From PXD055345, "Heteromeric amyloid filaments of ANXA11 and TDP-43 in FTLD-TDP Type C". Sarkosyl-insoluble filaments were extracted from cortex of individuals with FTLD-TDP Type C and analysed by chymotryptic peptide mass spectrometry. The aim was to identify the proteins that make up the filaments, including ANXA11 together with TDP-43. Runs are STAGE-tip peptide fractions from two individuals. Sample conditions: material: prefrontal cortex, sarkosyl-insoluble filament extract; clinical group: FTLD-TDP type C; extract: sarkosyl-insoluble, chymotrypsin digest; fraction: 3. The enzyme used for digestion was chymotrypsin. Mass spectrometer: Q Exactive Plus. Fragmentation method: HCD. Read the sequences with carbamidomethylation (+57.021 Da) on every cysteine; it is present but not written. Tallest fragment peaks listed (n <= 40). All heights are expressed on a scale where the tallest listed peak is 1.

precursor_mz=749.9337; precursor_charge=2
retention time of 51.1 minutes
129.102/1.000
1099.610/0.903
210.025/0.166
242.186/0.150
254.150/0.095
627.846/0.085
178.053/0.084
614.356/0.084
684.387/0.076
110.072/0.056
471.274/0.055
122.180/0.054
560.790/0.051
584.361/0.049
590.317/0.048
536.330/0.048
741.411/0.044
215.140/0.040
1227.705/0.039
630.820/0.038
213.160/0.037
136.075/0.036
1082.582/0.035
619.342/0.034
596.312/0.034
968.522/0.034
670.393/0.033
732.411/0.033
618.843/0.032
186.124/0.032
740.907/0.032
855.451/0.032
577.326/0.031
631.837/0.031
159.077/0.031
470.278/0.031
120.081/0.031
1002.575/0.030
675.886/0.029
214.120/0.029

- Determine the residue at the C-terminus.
  L/I, that is, leucine or isoleucine.

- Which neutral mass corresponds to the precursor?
  M = (m/z − 1.00728) × 2 = 1497.853 Da.

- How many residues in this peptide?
  Peptide length = 14 residues.

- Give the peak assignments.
  y(9) (1002.575), y(10) +P (1099.610), y(11) +K (1227.705), y(11)^2+ (614.356), b(2) +AS (159.077), b(10) (1082.582), b(11)^2+ +A (577.326), b(12)^2+ +T (627.846), b(13)^2+ +L (684.387), b(3)-H2O (254.150), b(12)-H2O^2+ (618.843), b(12)-NH3^2+ (619.342), prec-NH3^2+ (741.411), int TL (215.140), int LK (242.186)

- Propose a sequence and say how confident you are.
  ASLKPAERTQATLL
Chance of being right: 0.99

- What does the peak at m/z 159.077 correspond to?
  The peak at m/z 159.077 is b(2): the first 2 residues (AS), charge 1+.